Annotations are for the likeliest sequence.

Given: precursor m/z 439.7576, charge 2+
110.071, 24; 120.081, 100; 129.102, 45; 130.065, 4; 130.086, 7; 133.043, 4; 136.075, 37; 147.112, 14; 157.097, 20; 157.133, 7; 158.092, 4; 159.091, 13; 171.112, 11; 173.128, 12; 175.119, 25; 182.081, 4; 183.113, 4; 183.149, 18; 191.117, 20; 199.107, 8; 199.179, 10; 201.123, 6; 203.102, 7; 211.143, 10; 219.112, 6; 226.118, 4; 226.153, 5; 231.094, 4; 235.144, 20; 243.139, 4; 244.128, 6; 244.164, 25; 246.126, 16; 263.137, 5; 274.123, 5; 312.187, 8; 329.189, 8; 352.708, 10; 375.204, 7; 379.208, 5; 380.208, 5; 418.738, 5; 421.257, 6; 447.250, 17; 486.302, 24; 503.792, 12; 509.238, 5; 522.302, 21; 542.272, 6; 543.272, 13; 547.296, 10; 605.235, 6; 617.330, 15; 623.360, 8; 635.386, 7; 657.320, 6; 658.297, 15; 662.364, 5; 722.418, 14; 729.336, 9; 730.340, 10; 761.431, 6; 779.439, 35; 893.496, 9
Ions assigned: 175.119 = y1 | 421.257 = y3 | 522.302 = y4 | 635.386 = y5 | 722.418 = y6 | 779.439 = y7 | 157.097 = b2 | 244.128 = b3 | 158.092 = y1-NH3 | 352.708 = y6-H2O 2+ | 761.431 = y7-H2O | 226.118 = b3-H2O | 129.102 = a2 | 120.081 = immonium F
First choice: VGSLTFVR
ID confidence: 99%
Mods: none
Calculated mass: 877.5022 Da
Precursor mass error: -1.7 ppm
Intensity explained: 37%
Cleavages seen: 6 of 7
Observed mass: 877.501 Da
Stretches of unproven order: F6-V7

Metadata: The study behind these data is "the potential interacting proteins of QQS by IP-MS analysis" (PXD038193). Sample: Arabidopsis thaliana. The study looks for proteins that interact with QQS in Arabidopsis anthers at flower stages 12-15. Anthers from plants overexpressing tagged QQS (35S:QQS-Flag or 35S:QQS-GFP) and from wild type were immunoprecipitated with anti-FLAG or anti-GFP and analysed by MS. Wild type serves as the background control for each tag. Recorded for this sample: material: anthers; time: flower stage 12-15; genotype: QQS overexpression (35S:QQS-GFP); extract: anti-GFP immunoprecipitation. The digestion used trypsin. Instrument used: LTQ. Fragmentation used: HCD.